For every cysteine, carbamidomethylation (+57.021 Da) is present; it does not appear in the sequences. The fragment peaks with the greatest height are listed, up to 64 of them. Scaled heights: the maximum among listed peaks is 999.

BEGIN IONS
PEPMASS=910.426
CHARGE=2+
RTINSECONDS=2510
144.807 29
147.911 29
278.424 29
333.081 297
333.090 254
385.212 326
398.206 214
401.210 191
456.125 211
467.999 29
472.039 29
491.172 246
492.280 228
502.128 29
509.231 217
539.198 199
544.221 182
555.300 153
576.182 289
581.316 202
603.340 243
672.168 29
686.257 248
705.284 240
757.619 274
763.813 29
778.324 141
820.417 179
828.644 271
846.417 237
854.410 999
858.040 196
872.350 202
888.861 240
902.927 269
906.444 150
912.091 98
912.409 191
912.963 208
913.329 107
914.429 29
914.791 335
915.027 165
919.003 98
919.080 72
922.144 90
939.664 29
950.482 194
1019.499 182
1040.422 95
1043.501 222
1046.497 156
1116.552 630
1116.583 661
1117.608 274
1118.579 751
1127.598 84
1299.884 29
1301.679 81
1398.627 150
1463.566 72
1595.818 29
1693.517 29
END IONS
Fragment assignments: y5+ (603.340); y8+ (906.444); y10+ (1116.583); y12+ (1301.679); b3+ (333.090); b5+ (576.182); b6-H2O+ (686.257)
Leading candidate: DCGWGKPISESLESVR 0.75

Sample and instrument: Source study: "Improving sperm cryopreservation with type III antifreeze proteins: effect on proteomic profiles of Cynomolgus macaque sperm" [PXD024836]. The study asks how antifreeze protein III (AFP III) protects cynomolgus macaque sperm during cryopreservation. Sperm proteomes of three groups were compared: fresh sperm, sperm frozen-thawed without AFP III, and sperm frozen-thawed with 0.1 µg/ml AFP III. The sample: organism: Macaca fascicularis; material: sperm. The enzyme used for digestion was trypsin. Instrument: timsTOF Pro.